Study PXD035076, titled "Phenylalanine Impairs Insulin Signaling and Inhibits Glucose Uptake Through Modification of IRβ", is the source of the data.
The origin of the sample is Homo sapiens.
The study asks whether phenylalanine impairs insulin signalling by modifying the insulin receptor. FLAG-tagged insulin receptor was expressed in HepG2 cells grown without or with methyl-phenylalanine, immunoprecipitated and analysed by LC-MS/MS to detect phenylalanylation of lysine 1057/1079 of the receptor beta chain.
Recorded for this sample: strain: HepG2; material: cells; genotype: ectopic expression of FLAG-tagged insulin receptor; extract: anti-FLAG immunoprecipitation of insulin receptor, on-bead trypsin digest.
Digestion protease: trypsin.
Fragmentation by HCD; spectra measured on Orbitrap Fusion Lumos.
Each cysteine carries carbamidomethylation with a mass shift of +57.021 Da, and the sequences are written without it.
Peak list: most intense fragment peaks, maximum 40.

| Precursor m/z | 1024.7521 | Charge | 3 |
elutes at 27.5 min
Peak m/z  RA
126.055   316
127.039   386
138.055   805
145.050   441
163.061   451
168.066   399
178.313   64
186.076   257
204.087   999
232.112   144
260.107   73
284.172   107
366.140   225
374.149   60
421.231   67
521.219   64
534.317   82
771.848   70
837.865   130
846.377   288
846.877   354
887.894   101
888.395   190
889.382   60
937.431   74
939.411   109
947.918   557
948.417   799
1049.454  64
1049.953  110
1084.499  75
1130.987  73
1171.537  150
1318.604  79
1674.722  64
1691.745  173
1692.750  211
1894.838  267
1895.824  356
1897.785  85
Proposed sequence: CVN[Glycan:HexNAc2Hex6]FSFCQDLHHK at M+2
Certainty: 0.90
Mods: an N-glycan of composition HexNAc2Hex6 on N3
Molecular formula: C125H192N24O61S2
Theoretical neutral mass: 3069.2101 Da
Bond coverage: 8 of 12
Annotated peaks: 284.17 y2, 421.23 y3, 534.32 y4, 937.43 y7, 1084.50 y8, 1171.54 y9, 1318.60 y10, 260.11 b2, 374.15 b3, 521.22 b4, 232.11 a2, 138.06 oxonium HexNAc fragment, 168.07 oxonium HexNAc-2H2O, 186.08 oxonium HexNAc-H2O, 204.09 oxonium HexNAc, 366.14 oxonium HexHexNAc, 846.38 Y0(2+), 947.92 Y1(2+), 1049.45 Y2(2+), 1691.75 Y0, 1894.84 Y1, 846.88 Y0(2+) iso1, 948.42 Y1(2+) iso1, 1049.95 Y2(2+) iso1, 1692.75 Y0 iso1